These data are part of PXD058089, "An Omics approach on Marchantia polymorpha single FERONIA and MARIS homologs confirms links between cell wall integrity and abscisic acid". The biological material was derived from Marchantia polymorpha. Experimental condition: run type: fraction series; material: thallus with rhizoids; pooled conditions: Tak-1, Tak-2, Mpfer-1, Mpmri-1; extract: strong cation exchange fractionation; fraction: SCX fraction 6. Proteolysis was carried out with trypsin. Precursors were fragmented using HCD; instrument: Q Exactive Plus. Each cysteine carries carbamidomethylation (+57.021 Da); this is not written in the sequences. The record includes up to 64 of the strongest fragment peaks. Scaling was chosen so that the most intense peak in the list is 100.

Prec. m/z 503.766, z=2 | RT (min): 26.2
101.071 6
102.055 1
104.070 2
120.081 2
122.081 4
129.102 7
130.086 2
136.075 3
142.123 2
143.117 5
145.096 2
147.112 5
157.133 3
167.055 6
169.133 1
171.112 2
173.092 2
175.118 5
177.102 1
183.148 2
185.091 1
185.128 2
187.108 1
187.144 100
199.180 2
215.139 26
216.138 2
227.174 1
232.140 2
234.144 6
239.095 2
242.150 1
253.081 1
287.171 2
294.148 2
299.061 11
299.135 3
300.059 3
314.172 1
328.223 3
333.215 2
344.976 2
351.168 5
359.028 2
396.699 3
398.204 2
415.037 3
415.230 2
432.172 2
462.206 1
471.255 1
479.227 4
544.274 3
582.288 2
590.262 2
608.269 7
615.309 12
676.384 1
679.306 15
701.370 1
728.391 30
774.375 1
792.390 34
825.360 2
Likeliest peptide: TILAEQGM[+15.9949]K
Estimated confidence: 99%
Molecular formula: C42H75N11O15S | Theoretical neutral mass: 1005.5165 Da | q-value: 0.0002 | Source protein: Uncharacterized protein (AXG93_4831s1300, A0A176W8F7) | Location: 138-146 | Protein's organism: Marchantia polymorpha | Neutral mass: 1005.517 Da | Residues whose order the peaks leave open: T1-I2
Peak labels:
m/z 187.144: a(2)
m/z 792.390: y(7)
m/z 728.391: y(7)-CH4SO
m/z 215.139: b(2)
m/z 679.306: y(6)
m/z 615.309: y(6)-CH4SO
m/z 129.102: y(1)-H2O
m/z 608.269: y(5)
m/z 101.071: immonium Q
m/z 351.168: y(3)
m/z 147.112: y(1)
m/z 479.227: y(4)
m/z 544.274: y(5)-CH4SO
m/z 328.223: b(3)
m/z 157.133: internal LA-CO
m/z 396.699: y(7)(2+)
m/z 415.230: y(4)-CH4SO
m/z 130.086: y(1)-NH3
m/z 590.262: y(5)-H2O
m/z 185.128: internal LA
m/z 287.171: y(3)-CH4SO
m/z 294.148: y(2)
m/z 199.180: internal IL-CO
m/z 774.375: y(7)-H2O
m/z 462.206: y(4)-NH3
m/z 314.172: internal LAE
m/z 102.055: immonium E
m/z 227.174: internal IL